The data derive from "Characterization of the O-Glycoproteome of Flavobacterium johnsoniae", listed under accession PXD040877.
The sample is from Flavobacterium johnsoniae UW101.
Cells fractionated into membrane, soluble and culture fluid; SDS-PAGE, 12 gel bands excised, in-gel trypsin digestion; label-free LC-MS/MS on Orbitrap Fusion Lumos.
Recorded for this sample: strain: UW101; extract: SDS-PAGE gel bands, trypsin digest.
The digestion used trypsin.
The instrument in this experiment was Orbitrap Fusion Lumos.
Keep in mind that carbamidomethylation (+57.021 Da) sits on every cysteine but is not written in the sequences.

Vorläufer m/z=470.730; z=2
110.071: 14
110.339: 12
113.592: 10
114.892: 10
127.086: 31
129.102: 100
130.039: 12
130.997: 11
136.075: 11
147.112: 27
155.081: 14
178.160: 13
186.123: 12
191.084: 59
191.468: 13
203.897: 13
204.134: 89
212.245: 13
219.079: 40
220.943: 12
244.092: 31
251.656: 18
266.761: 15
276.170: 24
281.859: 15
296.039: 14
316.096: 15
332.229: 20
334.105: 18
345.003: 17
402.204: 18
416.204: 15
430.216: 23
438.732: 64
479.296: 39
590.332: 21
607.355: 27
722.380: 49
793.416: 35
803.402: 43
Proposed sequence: M[Oxidation]ADQFKGK (confident, 99%)
Modified residues: oxidation on M1; Intensity explained: 66%; Cleavages seen: 7 of 7; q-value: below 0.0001; Source protein: Cytochrome c assembly protein (Fjoh_2951, A5FFP0); Position in protein: 250-257; Observed mass: 939.445 Da
Peak labels: {"129.10": "y1-H2O", "204.13": "y2", "438.73": "parent-CH4SO++", "191.08": "a2", "722.38": "y6", "219.08": "b2", "479.30": "y4", "793.42": "y7", "244.09": "DQ internal", "147.11": "y1", "607.36": "y5", "276.17": "FK internal", "590.33": "y5-NH3", "332.23": "y3", "334.11": "b3", "316.10": "b3-H2O", "155.08": "b2-CH4SO", "186.12": "y2-H2O"}